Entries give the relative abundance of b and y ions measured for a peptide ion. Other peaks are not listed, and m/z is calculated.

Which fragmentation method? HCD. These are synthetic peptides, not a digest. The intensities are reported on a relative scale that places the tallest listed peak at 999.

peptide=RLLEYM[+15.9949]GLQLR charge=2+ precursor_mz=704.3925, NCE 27
175.119:999 "y1"
288.203:133 "y2"
512.319:748 "b4"
675.382:217 "b5"
822.418:171 "b6"
879.439:157 "b7"
896.466:708 "y7"
992.523:357 "b8"
1025.508:139 "y8"
1120.582:351 "b9"
1138.593:159 "y9"
1233.666:575 "b10"
1251.677:408 "y10"

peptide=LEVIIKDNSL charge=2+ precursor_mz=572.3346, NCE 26
132.102:69 "y1"
219.134:53 "y2"
243.134:999 "b2"
342.202:403 "b3"
401.737:10 "y7^2+"
448.204:16 "y4"
451.271:47 "y8^2+"
455.286:121 "b4"
506.787:31 "b9^2+"
515.793:9 "y9^2+"
568.370:33 "b5"
576.299:296 "y5"
689.383:601 "y6"
802.467:604 "y7"
811.492:9 "b7"
901.535:828 "y8"
925.535:32 "b8"
1012.567:72 "b9"
1030.578:105 "y9"

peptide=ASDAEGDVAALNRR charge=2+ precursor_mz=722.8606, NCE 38
159.076:94 "b2"
175.119:297 "y1"
274.103:394 "b3"
331.220:34 "y2"
345.140:129 "b4"
400.248:999 "y7^2+"
445.263:25 "y3"
457.762:40 "y8^2+"
474.183:42 "b5"
486.273:330 "y9^2+"
531.205:6 "b6"
550.794:70 "y10^2+"
558.347:27 "y4"
586.313:806 "y11^2+"
629.384:50 "y5"
643.826:85 "y12^2+"
646.231:57 "b7"
687.342:65 "y13^2+"
700.421:85 "y6"
745.300:21 "b8"
799.490:72 "y7"
887.374:7 "b10"
914.517:21 "y8"
971.538:65 "y9"
1100.581:38 "y10"
1270.602:30 "b13"

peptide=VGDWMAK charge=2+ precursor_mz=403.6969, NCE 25
147.113:33 "y1"
157.097:91 "b2"
218.150:74 "y2"
272.124:18 "b3"
349.190:58 "y3"
535.270:138 "y4"
650.297:201 "y5"
707.318:999 "y6"

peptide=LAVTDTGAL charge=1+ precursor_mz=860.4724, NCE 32
132.102:73 "y1"
185.128:999 "b2"
203.139:151 "y2"
260.160:116 "y3"
284.197:551 "b3"
361.208:272 "y4"
385.245:354 "b4"
476.235:73 "y5"
500.271:270 "b5"
577.283:179 "y6"
601.319:196 "b6"
658.341:278 "b7"
676.351:53 "y7"
729.378:178 "b8"
747.388:18 "y8"

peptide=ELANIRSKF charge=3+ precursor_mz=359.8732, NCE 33
166.086:999 "y1"
294.181:129 "y2"
382.724:171 "y6^2+"
418.243:185 "y7^2+"
537.314:128 "y4"
650.398:120 "y5"
764.441:103 "y6"

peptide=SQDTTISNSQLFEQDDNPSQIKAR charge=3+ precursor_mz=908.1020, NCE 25
175.119:43 "y1"
216.098:572 "b2"
246.156:45 "y2"
331.125:257 "b3"
374.251:64 "y3"
400.243:51 "y7^2+"
432.173:152 "b4"
457.264:56 "y8^2+"
487.335:38 "y4"
514.778:28 "y9^2+"
533.220:85 "b5"
572.291:16 "y10^2+"
615.394:15 "y5"
636.321:38 "y11^2+"
646.304:61 "b6"
700.842:62 "y12^2+"
733.336:15 "b7"
774.376:102 "y13^2+"
799.478:106 "y7"
830.918:56 "y14^2+"
847.379:14 "b8"
894.947:45 "y15^2+"
913.521:100 "y8"
934.411:12 "b9"
938.463:116 "y16^2+"
995.485:195 "y17^2+"
1028.548:57 "y9"
1039.001:999 "y18^2+"
1095.543:452 "y19^2+"
1143.575:44 "y10"
1146.067:403 "y20^2+"
1175.554:10 "b11"
1196.591:265 "y21^2+"
1254.104:666 "y22^2+"
1271.634:42 "y11"
1400.676:54 "y12"
1547.745:41 "y13"
1660.829:15 "y14"

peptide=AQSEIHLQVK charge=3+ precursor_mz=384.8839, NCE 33
147.113:900 "y1"
200.103:351 "b2"
244.166:32 "y4^2+"
246.181:568 "y2"
287.135:21 "b3"
312.695:911 "y5^2+"
369.237:448 "y6^2+"
374.240:419 "y3"
433.758:99 "y7^2+"
477.274:340 "y8^2+"
487.324:904 "y4"
624.383:999 "y5"
737.467:307 "y6"
866.509:54 "y7"
953.541:34 "y8"

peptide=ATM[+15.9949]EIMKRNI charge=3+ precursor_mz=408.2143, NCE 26
132.102:78 "y1"
173.092:130 "b2"
331.194:39 "y5^2+"
387.736:77 "y6^2+"
452.258:134 "y7^2+"
525.775:999 "y8^2+"
530.341:91 "y4"
546.270:36 "b9^2+"
576.299:866 "y9^2+"
661.381:146 "y5"
774.465:91 "y6"
903.508:106 "y7"

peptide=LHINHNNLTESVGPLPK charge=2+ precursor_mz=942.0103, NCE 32
147.113:101 "y1"
244.166:999 "y2"
251.150:667 "b2"
357.250:34 "y3"
364.234:297 "b3"
454.302:120 "y4"
478.277:100 "b4"
478.757:28 "b8^2+"
511.324:386 "y5"
529.281:51 "b9^2+"
593.802:32 "b10^2+"
610.392:67 "y6"
615.336:84 "b5"
637.318:143 "b11^2+"
697.424:144 "y7"
703.375:92 "y13^2+"
715.363:109 "b13^2+"
729.379:47 "b6"
760.397:61 "y14^2+"
763.889:31 "b14^2+"
816.939:120 "y15^2+"
820.431:25 "b15^2+"
843.422:71 "b7"
885.468:128 "y16^2+"
927.515:121 "y9"
956.506:124 "b8"
1040.599:61 "y10"
1057.554:43 "b9"
1154.642:103 "y11"
1186.596:54 "b10"
1268.684:210 "y12"
1273.628:62 "b11"
1405.743:128 "y13"
1429.718:115 "b13"
1519.786:159 "y14"
1632.870:52 "y15"
1639.855:97 "b15"

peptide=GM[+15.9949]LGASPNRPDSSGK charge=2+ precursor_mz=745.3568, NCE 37
147.113:136 "y1"
204.134:204 "y2"
205.064:923 "b2"
291.166:134 "y3"
375.170:66 "b4"
378.198:314 "y4"
479.241:95 "y9^2+"
522.757:111 "y10^2+"
558.276:69 "y11^2+"
586.786:190 "y12^2+"
590.278:178 "y6"
643.328:254 "y13^2+"
860.422:65 "y8"
957.475:999 "y9"
1044.507:679 "y10"
1112.515:67 "b11"
1115.544:296 "y11"
1172.565:775 "y12"
1285.650:334 "y13"

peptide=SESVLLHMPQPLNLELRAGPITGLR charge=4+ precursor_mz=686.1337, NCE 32
175.119:65 "y1"
217.082:240 "b2"
304.114:60 "b3"
527.330:53 "y10^2+"
540.658:85 "y15^3+"
561.784:19 "b10^2+"
591.851:84 "y11^2+"
615.695:22 "y17^3+"
648.393:55 "y12^2+"
705.061:53 "y19^3+"
705.415:330 "y13^2+"
742.756:23 "y20^3+"
761.957:88 "y14^2+"
766.409:36 "b7"
780.451:999 "y21^3+"
784.468:23 "y8"
810.483:503 "y15^2+"
813.474:40 "y22^3+"
842.484:196 "y23^3+"
885.499:23 "y24^3+"
897.450:60 "b8"
923.039:497 "y17^2+"
988.559:152 "y18^2+"
1057.089:58 "y19^2+"
1122.561:35 "b10"

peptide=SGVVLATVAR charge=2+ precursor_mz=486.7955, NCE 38
145.061:116 "b2"
175.119:339 "y1"
244.129:999 "b3"
246.156:78 "y2"
315.700:2 "y6^2+"
343.198:160 "b4"
345.224:84 "y3"
446.272:304 "y4"
456.282:24 "b5"
517.309:926 "y5"
527.319:3 "b6"
630.393:950 "y6"
729.462:559 "y7"
828.530:20 "y8"
885.552:11 "y9"